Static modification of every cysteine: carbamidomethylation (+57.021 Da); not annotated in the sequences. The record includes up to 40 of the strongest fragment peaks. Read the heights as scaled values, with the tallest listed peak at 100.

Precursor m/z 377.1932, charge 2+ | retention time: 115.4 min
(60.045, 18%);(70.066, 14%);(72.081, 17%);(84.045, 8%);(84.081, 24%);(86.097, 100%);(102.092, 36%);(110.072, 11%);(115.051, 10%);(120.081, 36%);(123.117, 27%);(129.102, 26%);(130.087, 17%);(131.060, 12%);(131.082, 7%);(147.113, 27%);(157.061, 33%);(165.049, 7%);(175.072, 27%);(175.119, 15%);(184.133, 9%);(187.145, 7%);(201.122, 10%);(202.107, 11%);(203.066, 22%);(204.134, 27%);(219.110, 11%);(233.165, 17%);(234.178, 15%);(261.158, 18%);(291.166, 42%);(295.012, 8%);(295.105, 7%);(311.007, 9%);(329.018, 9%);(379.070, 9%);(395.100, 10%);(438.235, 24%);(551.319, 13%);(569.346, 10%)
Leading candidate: SDLFSGK (prob. 99%)
PTMs: none; Chemical formula: C33H52N8O12; Calculated mass: 752.3705 Da; Precursor mass error: +1.8 ppm; Intensity explained: 58%; Bond coverage: 5 of 6; Species: Caenorhabditis elegans; Peptide ends: one end was not made by the enzyme
Annotation: {"86.10": "imm(L/I)", "291.17": "y3", "120.08": "imm(F)", "204.13": "y2", "175.07": "a2", "147.11": "y1", "129.10": "y1-18", "84.08": "imm(K-17)", "438.24": "y4", "203.07": "b2", "60.05": "a1", "261.16": "int LF", "130.09": "y1-17", "233.17": "int LF-28", "551.32": "y5"}

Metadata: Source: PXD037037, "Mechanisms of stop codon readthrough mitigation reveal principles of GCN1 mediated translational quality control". Organisms in this study: Caenorhabditis elegans and Homo sapiens. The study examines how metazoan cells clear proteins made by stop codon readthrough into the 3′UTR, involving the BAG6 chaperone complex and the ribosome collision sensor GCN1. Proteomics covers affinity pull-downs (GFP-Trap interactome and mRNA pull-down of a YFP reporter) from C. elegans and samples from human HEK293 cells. Proteins were subjected to digestion with trypsin. The fragmentation method was HCD, and the measurements were made on Q Exactive HF.